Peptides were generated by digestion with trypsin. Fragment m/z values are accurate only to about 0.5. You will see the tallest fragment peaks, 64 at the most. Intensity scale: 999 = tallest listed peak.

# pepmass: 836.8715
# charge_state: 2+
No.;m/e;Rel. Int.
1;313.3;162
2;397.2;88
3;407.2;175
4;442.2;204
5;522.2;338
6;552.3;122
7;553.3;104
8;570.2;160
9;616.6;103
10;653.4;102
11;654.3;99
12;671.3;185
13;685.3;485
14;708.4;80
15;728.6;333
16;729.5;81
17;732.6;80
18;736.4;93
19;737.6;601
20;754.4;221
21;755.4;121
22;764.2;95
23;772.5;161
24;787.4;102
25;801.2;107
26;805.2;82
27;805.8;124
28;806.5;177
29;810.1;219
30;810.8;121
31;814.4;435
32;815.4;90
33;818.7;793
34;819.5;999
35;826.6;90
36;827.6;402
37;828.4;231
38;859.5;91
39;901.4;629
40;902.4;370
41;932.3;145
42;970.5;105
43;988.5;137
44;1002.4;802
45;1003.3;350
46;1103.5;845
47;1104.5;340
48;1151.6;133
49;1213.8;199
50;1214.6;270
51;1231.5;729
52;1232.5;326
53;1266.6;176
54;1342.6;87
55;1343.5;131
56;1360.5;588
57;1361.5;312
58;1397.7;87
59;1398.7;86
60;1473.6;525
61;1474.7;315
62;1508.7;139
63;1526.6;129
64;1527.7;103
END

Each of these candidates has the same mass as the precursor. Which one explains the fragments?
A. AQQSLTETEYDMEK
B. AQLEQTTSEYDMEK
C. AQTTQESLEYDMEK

Result: B, AQLEQTTSEYDMEK. For the b and y ions, the match counts are 13 for A, 25 for B and 13 for C.

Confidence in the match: 99%
Interpreted peaks: 313.3 (b3), 407.2 (y3), 442.2 (b4), 522.2 (y4), 552.3 (b5-H2O or y9(2+)), 570.2 (b5), 653.4 (b6-H2O), 671.3 (b6), 685.3 (y5), 737.6 (y12(2+)), 754.4 (b7-H2O), 755.4 (b7-H2O M+1), 772.5 (b7), 814.4 (y6), 815.4 (y6 M+1), 827.6 (parent-H2O(2+)), 859.5 (b8), 901.4 (y7), 902.4 (y7 M+1), 970.5 (b9-H2O), 988.5 (b9), 1002.4 (y8), 1003.3 (y8 M+1), 1103.5 (y9), 1104.5 (y9 M+1), 1151.6 (b10), 1214.6 (y10-NH3), 1231.5 (y10), 1232.5 (y10 M+1), 1266.6 (b11), 1342.6 (y11-H2O), 1343.5 (y11-NH3), 1360.5 (y11), 1361.5 (y11 M+1), 1397.7 (b12), 1398.7 (b12 M+1), 1473.6 (y12), 1474.7 (y12 M+1), 1526.6 (b13), 1527.7 (b13 M+1)